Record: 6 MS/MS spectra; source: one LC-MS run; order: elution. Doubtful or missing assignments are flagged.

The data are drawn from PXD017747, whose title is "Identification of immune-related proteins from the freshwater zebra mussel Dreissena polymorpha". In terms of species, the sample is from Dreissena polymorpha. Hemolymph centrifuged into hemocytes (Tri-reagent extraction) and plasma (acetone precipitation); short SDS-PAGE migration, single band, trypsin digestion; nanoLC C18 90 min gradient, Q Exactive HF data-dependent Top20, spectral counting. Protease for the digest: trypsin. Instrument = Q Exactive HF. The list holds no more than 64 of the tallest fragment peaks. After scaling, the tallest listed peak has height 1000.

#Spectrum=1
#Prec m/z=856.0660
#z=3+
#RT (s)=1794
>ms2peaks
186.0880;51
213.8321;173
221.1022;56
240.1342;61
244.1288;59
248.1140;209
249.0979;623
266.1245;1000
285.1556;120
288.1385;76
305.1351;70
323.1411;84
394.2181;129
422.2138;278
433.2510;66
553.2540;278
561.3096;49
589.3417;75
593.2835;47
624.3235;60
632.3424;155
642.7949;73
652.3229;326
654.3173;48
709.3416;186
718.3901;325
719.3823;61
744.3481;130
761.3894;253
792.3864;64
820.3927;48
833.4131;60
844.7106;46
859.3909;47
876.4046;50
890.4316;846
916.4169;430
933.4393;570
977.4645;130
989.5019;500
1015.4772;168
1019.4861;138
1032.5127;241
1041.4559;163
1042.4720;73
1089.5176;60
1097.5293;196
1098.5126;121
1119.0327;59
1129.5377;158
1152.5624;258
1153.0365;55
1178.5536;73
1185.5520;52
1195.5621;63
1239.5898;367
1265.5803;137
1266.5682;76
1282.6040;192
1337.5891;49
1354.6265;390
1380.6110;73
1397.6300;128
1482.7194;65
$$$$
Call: HQGVMVGM[+15.9949]GQKDSYVGDEAQSK[+43.0058]R - strong, 85%
Mods: oxidation on M8 and carbamylation on K22 | Chemical formula: C104H168N34O38S2 | Error: +2.4 ppm | Intensity explained: 60% | Backbone bonds with an ion: 17 of 22
Fragment ions: 186.0880 internal QG, 244.1288 internal KD, 248.1140 b2-H2O, 249.0979 b2-NH3, 266.1245 b2, 285.1556 internal QGV, 288.1385 internal GVM, 305.1351 b3-H2O, 323.1411 b3, 394.2181 a4, 422.2138 b4, 433.2510 y3, 553.2540 b5, 561.3096 y4, 624.3235 a6, 632.3424 y5, 642.7949 b12^2+, 652.3229 b6, 709.3416 b7, 761.3894 y6, 792.3864 b8-CH4SO, 859.3909 y7-NH3, 876.4046 y7, 916.4169 y8-NH3, 933.4393 y8, 977.4645 b10-CH4SO, 1015.4772 y9-NH3, 1032.5127 y9, 1041.4559 b10, 1178.5536 y10-NH3, 1195.5621 y10, 1265.5803 y11-NH3, 1266.5682 b12-H2O, 1282.6040 y11, 1380.6110 y12-NH3, 1397.6300 y12

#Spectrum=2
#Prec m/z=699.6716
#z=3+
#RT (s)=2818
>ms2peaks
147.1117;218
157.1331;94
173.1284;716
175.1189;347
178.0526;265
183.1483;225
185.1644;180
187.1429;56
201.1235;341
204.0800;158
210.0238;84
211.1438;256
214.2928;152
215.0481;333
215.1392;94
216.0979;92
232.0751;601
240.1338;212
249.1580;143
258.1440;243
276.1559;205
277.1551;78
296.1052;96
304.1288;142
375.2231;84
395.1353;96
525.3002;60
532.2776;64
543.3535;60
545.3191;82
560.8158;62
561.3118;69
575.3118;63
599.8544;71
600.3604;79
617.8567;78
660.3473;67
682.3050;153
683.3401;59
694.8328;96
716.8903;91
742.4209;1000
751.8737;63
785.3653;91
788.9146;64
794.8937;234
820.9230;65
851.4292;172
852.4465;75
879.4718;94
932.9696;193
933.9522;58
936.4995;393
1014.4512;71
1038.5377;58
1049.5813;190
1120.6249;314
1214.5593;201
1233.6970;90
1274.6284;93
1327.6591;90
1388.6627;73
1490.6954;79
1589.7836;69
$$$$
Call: AC[+57.0215]YLSINPTREESAEVEK picked at isotope +1 - very strong, 99%
Mods: carbamidomethylation on C2 | Chemical formula: C88H142N24O33S | Intensity explained: 24% | Backbone bonds with an ion: 9 of 17 | Protein's organism: Dreissena polymorpha
Fragment ions: 147.1117 y1, 204.0800 a2, 232.0751 b2, 258.1440 y2-H2O, 276.1559 y2, 375.2231 y3, 395.1353 b3, 575.3118 y5, 694.8328 y12^2+, 794.8937 y14^2+, 851.4292 y15^2+, 932.9696 y16^2+, 1274.6284 y11, 1388.6627 y12

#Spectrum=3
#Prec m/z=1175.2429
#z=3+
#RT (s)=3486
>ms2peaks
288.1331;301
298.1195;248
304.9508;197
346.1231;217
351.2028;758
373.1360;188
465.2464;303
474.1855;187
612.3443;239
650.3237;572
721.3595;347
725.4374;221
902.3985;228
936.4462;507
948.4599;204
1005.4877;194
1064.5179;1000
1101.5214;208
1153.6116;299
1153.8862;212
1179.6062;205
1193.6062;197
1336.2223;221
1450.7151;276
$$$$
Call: EWTDEQLKAGQNIIGLQM[+15.9949]GSNKGASQAGQNFGK picked at isotope +2 - moderate, 80%
Fragment ions: 288.1331 a2, 298.1195 b2-H2O, 346.1231 internal TDE, 351.2028 y3, 373.1360 internal DEQ, 465.2464 y4, 474.1855 internal TDEQ, 650.3237 y6, 721.3595 y7, 902.3985 b7, 936.4462 y9, 948.4599 y19^2+, 1064.5179 y11, 1101.5214 b9, 1450.7151 y15

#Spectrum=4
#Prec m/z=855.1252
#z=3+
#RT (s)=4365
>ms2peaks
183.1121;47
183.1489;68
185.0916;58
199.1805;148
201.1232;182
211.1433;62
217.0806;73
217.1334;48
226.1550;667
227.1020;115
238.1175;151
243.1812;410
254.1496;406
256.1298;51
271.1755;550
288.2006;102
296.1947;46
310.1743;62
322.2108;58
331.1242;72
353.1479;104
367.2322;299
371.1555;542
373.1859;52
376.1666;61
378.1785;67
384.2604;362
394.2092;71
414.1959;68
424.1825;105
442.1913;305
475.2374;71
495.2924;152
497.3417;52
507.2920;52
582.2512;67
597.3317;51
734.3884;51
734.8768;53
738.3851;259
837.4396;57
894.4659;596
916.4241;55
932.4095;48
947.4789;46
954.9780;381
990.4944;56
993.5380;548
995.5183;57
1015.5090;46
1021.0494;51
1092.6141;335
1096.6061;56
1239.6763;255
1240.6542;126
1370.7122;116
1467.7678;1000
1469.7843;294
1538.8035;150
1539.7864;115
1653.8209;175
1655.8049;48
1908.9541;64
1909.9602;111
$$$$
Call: K[+43.0058]VIISAPSADAPMFVVGVNEGKYK - moderate, 80% or [+43.0058]-KVIISAPSADAPMFVVGVNEGKYK - very weak, 5%
Protein's organism: Dreissena polymorpha
Fragment ions (best match): 183.1121 internal IS-H2O, 185.0916 internal PS, 201.1232 internal IS, 238.1175 internal SAP-H2O, 243.1812 a2, 254.1496 b2-NH3, 256.1298 internal SAP, 271.1755 b2, 310.1743 y2, 367.2322 b3-NH3, 371.1555 internal PSAD, 376.1666 internal PMF, 384.2604 b3, 442.1913 internal PSADA, 475.2374 internal PMFV, 495.2924 y4, 497.3417 b4, 597.3317 b12^2+, 734.3884 y13^2+, 738.3851 y6, 837.4396 y7, 894.4659 y8, 954.9780 y18^2+, 990.4944 y19^2+, 993.5380 y9, 1092.6141 y10, 1096.6061 b11, 1239.6763 y11, 1370.7122 y12, 1467.7678 y13, 1538.8035 y14, 1653.8209 y15, 1908.9541 y18, 1909.9602 y18 isotope

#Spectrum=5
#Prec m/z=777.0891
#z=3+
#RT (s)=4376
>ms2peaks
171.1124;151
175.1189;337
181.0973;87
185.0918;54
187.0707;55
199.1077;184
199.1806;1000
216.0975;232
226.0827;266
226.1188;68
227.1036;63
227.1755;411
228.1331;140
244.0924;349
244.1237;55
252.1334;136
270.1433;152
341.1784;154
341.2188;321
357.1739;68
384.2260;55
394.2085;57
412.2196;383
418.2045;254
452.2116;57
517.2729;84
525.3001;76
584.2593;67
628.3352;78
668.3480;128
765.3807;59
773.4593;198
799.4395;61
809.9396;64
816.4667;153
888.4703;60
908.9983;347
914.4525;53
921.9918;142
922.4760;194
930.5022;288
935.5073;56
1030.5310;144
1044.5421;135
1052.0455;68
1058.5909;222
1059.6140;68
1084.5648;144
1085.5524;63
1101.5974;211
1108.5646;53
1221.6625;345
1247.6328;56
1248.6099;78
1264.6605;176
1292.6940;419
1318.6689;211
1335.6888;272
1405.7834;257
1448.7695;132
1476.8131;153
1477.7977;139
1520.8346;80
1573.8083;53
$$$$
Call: unassigned

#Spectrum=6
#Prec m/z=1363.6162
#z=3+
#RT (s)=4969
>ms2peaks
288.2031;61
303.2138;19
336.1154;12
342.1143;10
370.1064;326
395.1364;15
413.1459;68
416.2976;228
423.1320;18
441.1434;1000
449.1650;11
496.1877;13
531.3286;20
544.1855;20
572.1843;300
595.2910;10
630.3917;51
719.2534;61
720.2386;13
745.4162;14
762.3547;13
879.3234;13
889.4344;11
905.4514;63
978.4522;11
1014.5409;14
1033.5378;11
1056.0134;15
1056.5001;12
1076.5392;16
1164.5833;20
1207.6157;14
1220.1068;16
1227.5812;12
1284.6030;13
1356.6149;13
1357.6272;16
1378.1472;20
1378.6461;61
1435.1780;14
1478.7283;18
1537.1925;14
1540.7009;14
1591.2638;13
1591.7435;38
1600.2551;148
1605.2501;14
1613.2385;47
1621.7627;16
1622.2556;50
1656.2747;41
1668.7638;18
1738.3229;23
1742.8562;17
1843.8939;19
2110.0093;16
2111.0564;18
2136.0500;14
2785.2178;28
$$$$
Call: C[+57.0215]PEAMFQPSFLGMESAGIHETTYHSIMKC[+57.0215]DVDIRK picked at isotope +3 - weak, 40% or C[+57.0215]PEAMFQ[+0.9840]PSFLGMESAGIHETTYHSIMKC[+57.0215]DVDIRK picked at isotope +2 - very weak, 15%
Fragment ions (best match): 303.2138 y2, 416.2976 y3, 531.3286 y4, 630.3917 y5, 745.4162 y6, 905.4514 y7, 1033.5378 y8, 1164.5833 y9, 1356.6149 p-H2O^3+